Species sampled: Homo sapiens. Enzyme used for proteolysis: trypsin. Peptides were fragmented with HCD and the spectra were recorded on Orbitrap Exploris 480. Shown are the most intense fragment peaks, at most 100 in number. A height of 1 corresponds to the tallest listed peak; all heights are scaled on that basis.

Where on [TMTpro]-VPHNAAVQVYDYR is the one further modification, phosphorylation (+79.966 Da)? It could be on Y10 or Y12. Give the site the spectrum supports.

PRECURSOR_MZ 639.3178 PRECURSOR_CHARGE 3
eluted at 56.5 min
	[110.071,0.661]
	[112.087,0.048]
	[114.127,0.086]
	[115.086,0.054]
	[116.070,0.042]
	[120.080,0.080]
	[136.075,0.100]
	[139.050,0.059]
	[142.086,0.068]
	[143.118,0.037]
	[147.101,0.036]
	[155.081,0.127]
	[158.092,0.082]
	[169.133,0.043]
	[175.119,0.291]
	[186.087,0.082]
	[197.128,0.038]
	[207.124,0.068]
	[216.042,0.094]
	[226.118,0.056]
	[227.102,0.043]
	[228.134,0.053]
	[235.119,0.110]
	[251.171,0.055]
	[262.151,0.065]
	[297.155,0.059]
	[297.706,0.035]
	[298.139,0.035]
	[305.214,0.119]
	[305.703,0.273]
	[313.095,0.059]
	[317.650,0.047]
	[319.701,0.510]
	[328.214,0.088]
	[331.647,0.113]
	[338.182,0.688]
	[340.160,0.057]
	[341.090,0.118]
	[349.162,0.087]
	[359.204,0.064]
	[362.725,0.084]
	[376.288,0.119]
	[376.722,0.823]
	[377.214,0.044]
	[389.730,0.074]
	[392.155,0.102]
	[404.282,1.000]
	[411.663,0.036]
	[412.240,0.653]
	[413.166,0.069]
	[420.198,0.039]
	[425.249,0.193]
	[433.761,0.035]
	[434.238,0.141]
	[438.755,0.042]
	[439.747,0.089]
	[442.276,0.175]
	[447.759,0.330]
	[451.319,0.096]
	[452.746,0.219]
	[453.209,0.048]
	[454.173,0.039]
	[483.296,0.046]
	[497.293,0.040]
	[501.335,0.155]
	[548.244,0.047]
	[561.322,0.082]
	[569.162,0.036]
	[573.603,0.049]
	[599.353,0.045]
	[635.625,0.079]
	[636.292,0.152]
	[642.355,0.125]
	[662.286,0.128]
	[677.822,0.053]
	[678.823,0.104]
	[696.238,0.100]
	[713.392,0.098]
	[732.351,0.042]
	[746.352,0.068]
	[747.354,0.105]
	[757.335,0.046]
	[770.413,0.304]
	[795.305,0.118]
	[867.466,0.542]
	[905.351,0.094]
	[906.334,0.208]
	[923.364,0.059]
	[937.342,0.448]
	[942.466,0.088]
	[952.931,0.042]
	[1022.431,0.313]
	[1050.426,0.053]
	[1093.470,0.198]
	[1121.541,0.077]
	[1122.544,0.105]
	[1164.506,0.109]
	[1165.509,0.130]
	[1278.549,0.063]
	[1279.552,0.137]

For y2+ at 338.182 and y3+ at 453.209, Y10 gives a match and placement on Y12 gives none. Y10 carries the modification: [TMTpro]-VPHNAAVQVY[Phospho]DYR.

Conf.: 99%
Fragment assignments: 110.071 is immonium H; 112.087 is immonium R-NH3; 136.075 is immonium Y; 158.092 is y1-NH3+; 175.119 is y1+; 186.087 is internal NA; 207.124 is internal PH-CO; 216.042 is immonium Y(ph); 228.134 is internal VQ; 235.119 is internal PH; 305.214 is tag ion; 319.701 is b3++; 338.182 is y2+; 349.162 is internal PHN; 376.288 is a1+; 376.722 is b4++; 404.282 is b1+; 412.240 is b5++; 420.198 is internal PHNA; 438.755 is b6-H2O++; 447.759 is b6++; 453.209 is y3+; 497.293 is b7++; 501.335 is b2+; 561.322 is b8++; 696.238 is y4+; 795.305 is y5+; 905.351 is y6-H2O+; 906.334 is y6-NH3+; 923.364 is y6+; 1022.431 is y7+; 1093.470 is y8+; 1164.506 is y9+; 1165.509 is y9+ 13C; 1278.549 is y10+